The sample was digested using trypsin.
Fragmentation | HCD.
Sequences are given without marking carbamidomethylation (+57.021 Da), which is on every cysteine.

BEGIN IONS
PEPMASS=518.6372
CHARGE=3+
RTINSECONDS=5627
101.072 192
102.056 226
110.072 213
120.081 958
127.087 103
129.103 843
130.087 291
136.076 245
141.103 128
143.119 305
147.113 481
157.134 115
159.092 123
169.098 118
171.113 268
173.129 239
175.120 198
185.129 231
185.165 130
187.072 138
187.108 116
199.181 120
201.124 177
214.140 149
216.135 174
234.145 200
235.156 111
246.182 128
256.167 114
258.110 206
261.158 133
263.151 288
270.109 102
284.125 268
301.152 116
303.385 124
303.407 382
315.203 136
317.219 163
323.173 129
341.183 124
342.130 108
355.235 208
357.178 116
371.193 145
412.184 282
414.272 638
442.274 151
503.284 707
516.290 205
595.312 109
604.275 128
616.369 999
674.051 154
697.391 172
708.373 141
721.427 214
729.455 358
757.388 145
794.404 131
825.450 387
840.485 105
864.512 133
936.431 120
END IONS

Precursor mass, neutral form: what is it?
1552.890 Da, where the mass equals 3 times (m/z − 1.00728).

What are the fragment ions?
y(1) +K 147.113
y(2) +V 246.182
y(3) +A 317.219
y(5) +GE 503.284
y(6) +L 616.369
y(7) +L 729.455
b(2) +SK 216.135
b(3) +V 315.203
b(4) +V 414.272
b(5)^2+ +P 256.167
b(7) +AD 697.391
b(8) +Q 825.450
y(1)-H2O 129.103
y(1)-NH3 130.087
y(8)-NH3 840.485
GEA internal 258.110
PAD internal 284.125
QLL internal 355.235
DQL internal 357.178
LGEA internal 371.193
PADQ internal 412.184
imm. Q 101.072
imm. E 102.056

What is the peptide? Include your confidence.
SKVVPADQLLGEAVK
Match confidence: confident

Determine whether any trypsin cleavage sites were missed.
Count: 1. Location: after K2.

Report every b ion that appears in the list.
b2, b3, b4, b5, b7 and b8.

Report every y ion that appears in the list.
y1, y2, y3, y5, y6 and y7.